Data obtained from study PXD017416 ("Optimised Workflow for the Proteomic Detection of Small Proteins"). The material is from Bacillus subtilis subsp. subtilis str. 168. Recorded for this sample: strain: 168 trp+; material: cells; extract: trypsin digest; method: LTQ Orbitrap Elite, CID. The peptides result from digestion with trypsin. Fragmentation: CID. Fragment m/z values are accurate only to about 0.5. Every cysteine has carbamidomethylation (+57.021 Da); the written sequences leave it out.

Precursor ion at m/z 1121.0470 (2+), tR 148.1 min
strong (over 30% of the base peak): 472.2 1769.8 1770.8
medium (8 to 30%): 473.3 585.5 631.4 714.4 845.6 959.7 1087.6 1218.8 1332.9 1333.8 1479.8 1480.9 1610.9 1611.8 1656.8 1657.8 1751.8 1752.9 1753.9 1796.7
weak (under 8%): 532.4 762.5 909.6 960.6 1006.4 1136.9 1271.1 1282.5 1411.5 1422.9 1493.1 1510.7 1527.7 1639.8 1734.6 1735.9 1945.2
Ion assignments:
y4+ 472.2
y5+ 585.5
y6+ 714.4
y7+ 845.6
y8+ 959.7
y9+ 1087.6
y10+ 1218.8
y11+ 1332.9
y12+ 1479.8
y13+ 1610.9
y15+ 1796.7
b5+ 532.4
b6+ 631.4
b7+ 762.5
b8+ 909.6
b11+ 1282.5
b13+ 1527.7
b14+ 1656.8
b15+ 1769.8
b9-NH3+ 1006.4
b13-NH3+ 1510.7
b14-NH3+ 1639.8
b15-H2O+ 1751.8
b15-NH3+ 1752.9
y4+ M+1 473.3
y8+ M+1 960.6
y11+ M+1 1333.8
y12+ M+1 1480.9
y13+ M+1 1611.8
b14+ M+1 1657.8
b15-NH3+ M+1 1753.9
b15+ M+1 1770.8
Possible peptides:
1. SPLFSVMFNMQNMEIPSLR (confidence 99%)
PTMs: none
Formula: C99H157N25O28S3
Calculated mass: 2240.0792 Da
Bond coverage: 12 of 18
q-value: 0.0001
Source protein: Surfactin synthase subunit 2 (srfAB, Q04747)
Location: 1383-1401
Order not fixed by the main ion series: S1-F4, P16-R19